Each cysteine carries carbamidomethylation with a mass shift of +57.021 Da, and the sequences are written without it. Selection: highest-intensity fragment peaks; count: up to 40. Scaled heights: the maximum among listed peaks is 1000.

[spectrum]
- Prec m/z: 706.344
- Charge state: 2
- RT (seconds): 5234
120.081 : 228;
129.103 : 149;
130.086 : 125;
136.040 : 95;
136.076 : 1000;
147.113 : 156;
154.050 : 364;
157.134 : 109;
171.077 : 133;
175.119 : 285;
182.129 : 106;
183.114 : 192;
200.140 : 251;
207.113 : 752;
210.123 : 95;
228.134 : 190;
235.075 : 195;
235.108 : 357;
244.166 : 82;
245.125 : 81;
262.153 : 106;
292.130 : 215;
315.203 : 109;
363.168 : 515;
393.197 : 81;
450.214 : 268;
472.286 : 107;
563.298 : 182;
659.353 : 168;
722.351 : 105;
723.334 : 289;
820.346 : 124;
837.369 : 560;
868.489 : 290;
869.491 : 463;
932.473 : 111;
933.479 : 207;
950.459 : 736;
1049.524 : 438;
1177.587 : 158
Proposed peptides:
1. AYQVLNCLGMSR, 99%
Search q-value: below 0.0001
Residues the ladder does not order: A1-Y2
Ions assigned: 136.076 (imm(Y)), 175.119 (y1), 200.140 (internal-QV-CO), 207.113 (a2), 228.134 (internal-QV), 235.108 (b2), 245.125 (y2-NH3), 262.153 (y2), 292.130 (internal-YQ), 363.168 (b3), 393.197 (y3), 450.214 (y4), 563.298 (y5), 723.334 (y6), 820.346 (y7-NH3), 837.369 (y7), 950.459 (y8), 1049.524 (y9), 1177.587 (y10)

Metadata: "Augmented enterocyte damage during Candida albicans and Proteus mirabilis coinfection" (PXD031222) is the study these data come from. Organisms in this study: Candida albicans and Proteus mirabilis HI4320. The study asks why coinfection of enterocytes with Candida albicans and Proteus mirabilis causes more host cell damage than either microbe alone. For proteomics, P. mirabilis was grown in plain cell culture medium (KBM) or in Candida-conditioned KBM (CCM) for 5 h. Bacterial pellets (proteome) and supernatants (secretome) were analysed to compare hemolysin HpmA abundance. The sample: strain: HI4320; medium: KBM cell culture medium; treatment: none (unconditioned medium); time: 5 h. Protease: trypsin. These spectra were measured on Q Exactive HF.